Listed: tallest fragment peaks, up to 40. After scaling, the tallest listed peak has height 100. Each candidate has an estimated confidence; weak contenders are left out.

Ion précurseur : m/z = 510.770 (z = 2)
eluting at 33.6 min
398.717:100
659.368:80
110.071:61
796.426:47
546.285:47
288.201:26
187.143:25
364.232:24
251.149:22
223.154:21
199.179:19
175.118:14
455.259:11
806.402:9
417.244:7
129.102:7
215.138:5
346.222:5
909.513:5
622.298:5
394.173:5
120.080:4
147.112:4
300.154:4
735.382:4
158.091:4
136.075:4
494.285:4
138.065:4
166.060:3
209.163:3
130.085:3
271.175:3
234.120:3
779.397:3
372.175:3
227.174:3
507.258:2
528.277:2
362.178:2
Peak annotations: 129.102 (y1-H2O); 130.085 (y1-NH3); 147.112 (y1); 187.143 (a2); 215.138 (b2); 394.173 (y3); 507.258 (y4); 806.402 (y7)
Suggested sequence: TIAIDIC[Carbamidomethyl]SK
Conf.: 0.90
Other contenders: nothing close
Mods: carbamidomethylation on C7; Theoretical neutral mass: 1019.5321 Da; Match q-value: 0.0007; Observed mass: 1019.525 Da; Stretches of unproven order: T1-I2, A3-D5, C7-S8

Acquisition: Proteolysis: trypsin. The fragmentation method was HCD, and the measurements were made on Orbitrap Exploris 480.